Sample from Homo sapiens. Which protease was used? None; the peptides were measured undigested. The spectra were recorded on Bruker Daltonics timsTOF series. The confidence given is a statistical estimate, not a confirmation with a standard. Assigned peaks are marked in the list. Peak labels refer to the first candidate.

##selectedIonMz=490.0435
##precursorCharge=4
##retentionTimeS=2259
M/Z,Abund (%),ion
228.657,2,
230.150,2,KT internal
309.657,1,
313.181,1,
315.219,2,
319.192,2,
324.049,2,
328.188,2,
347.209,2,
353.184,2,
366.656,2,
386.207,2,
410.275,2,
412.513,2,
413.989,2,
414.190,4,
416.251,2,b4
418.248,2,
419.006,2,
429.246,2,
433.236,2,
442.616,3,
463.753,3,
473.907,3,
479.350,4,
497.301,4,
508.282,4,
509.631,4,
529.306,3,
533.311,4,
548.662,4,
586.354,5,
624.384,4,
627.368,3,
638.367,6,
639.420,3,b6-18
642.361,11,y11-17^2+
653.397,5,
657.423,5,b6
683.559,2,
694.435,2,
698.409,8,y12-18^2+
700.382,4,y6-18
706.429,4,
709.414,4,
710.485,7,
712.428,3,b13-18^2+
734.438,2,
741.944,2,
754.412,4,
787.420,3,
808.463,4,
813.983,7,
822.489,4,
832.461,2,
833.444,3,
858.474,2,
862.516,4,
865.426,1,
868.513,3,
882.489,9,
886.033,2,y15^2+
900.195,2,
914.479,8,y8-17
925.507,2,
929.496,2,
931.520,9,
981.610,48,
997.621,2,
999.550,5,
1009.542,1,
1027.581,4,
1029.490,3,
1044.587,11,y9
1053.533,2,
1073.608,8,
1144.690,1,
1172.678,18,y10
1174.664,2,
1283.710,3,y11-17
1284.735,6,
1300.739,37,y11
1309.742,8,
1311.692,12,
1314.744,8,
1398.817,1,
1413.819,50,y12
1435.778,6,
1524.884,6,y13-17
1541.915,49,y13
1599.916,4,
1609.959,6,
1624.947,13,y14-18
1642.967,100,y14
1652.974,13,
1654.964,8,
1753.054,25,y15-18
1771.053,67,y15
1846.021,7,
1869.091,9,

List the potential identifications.
SVKTKIQKLGRAMREIV
Probability correct: 99%